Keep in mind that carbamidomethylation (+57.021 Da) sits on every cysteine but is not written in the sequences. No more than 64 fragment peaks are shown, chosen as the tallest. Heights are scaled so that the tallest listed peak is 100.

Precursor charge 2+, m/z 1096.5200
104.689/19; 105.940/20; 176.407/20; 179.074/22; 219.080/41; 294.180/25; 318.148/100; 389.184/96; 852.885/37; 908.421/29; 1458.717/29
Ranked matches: {"SMVAVMDSDTTGKLGFEEFK": 0.90}
Formula: C95H150N22O33S2
Bonds covered: 6 of 19
Source protein: Calpain small subunit 1 (CAPNS1, P04632)
Location: 146-165
Organism: Homo sapiens
Observed mass: 2191.025 Da
Assignments:
104.689/19 unassigned; 105.940/20 unassigned; 176.407/20 unassigned; 179.074/22 unassigned; 219.080/41 b2; 294.180/25 y2; 318.148/100 b3; 389.184/96 b4; 852.885/37 y15(2+); 908.421/29 unassigned; 1458.717/29 y13

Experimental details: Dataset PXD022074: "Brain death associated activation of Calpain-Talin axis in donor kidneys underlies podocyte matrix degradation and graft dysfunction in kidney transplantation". Source species: Homo sapiens. Proteolysis: trypsin. Source instrument: Q Exactive HF.